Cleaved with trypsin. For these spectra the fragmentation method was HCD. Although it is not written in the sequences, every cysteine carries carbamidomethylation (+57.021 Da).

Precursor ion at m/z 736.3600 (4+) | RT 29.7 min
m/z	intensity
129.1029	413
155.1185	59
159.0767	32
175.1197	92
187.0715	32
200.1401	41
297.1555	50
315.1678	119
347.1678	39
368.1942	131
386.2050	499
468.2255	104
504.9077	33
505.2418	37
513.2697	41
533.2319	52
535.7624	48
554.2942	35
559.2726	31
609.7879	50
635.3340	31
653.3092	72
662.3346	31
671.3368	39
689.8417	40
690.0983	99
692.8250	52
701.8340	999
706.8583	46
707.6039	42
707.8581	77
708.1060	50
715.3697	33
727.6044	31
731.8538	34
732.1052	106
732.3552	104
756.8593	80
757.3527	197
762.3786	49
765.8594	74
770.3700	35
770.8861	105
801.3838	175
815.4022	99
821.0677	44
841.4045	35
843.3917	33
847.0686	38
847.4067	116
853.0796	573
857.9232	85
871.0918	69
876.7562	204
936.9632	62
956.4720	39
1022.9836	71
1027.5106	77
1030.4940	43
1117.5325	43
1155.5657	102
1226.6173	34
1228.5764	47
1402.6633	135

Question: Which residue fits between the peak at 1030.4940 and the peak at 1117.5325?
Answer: The gap equals 87.0385 and corresponds to serine (S), which has a residue mass of 87.0320.

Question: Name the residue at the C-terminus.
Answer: Arginine (R).

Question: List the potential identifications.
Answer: DAKAPASEKGDGTLAQPSTSSQGPKGEGDR
Posterior probability: 0.99

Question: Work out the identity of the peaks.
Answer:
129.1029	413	?
155.1185	59	?
159.0767	32	a2+
175.1197	92	y1+
187.0715	32	b2+
200.1401	41	int. AK
297.1555	50	b3-H2O+
315.1678	119	b3+
347.1678	39	y3+
368.1942	131	b4-H2O+
386.2050	499	b4+
468.2255	104	y14+++
504.9077	33	?
505.2418	37	?
513.2697	41	int. PASEK
533.2319	52	y5+
535.7624	48	b11++
554.2942	35	b6+
559.2726	31	y11++
609.7879	50	y12++
635.3340	31	?
653.3092	72	y13++
662.3346	31	b14-H2O++
671.3368	39	b14++
689.8417	40	y28++++
690.0983	99	y28++++ isotope
692.8250	52	y14-H2O++
701.8340	999	y14++
706.8583	46	b15++
707.6039	42	y29++++
707.8581	77	y29++++ isotope
708.1060	50	y29++++ 2nd isotope
715.3697	33	?
727.6044	31	?
731.8538	34	precursor-H2O++++
732.1052	106	precursor-NH3++++
732.3552	104	precursor-NH3++++ isotope
756.8593	80	y15-H2O++
757.3527	197	y15-NH3++
762.3786	49	b16-NH3++
765.8594	74	y15++
770.3700	35	b8+
770.8861	105	b16++
801.3838	175	y16++
815.4022	99	y8+
821.0677	44	?
841.4045	35	?
843.3917	33	?
847.0686	38	?
847.4067	116	?
853.0796	573	y26+++
857.9232	85	y17++
871.0918	69	?
876.7562	204	y27+++
936.9632	62	y19++
956.4720	39	?
1022.9836	71	y21++
1027.5106	77	?
1030.4940	43	y10+
1117.5325	43	y11+
1155.5657	102	?
1226.6173	34	?
1228.5764	47	b13+
1402.6633	135	y14+